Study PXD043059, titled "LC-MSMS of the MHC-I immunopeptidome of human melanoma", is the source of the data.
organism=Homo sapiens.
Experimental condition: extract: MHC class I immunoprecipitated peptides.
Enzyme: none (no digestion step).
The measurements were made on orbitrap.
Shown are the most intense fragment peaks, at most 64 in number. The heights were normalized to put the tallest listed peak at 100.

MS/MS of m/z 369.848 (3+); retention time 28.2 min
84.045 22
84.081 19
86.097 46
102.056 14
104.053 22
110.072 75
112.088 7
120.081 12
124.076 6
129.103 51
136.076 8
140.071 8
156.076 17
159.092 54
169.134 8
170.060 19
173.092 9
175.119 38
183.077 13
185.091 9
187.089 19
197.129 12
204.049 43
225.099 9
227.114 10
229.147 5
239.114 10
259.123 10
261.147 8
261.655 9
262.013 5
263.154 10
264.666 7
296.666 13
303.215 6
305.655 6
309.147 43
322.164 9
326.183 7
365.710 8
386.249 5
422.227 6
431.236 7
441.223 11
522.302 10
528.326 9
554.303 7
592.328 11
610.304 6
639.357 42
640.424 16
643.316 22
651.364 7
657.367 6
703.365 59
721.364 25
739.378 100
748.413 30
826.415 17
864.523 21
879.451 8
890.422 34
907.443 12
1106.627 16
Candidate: EAWEAAM[Oxidation]KR
Estimated confidence: 99%
Explained intensity: 28%
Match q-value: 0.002
Protein: Cytoplasmic dynein 1 heavy chain 1 (DYNC1H1, Q14204)
Residues the ladder does not order: E1-A2, A6-M7
Assigned peaks:
159.092: immonium W
175.119: y1
890.422: y7-NH3
721.364: y6
84.045: immonium E-H2O
104.053: immonium M
84.081: immonium K-NH3
102.056: a1
183.077: b2-H2O
296.666: y5 2+
907.443: y7
592.328: y5
528.326: y5-CH4SO
173.092: a2
261.147: y4 2+
112.088: immonium R-NH3
264.666: y5-CH4SO 2+
303.215: y2
657.367: y6-CH4SO
229.147: y4-CH4SO 2+
386.249: y3-CH4SO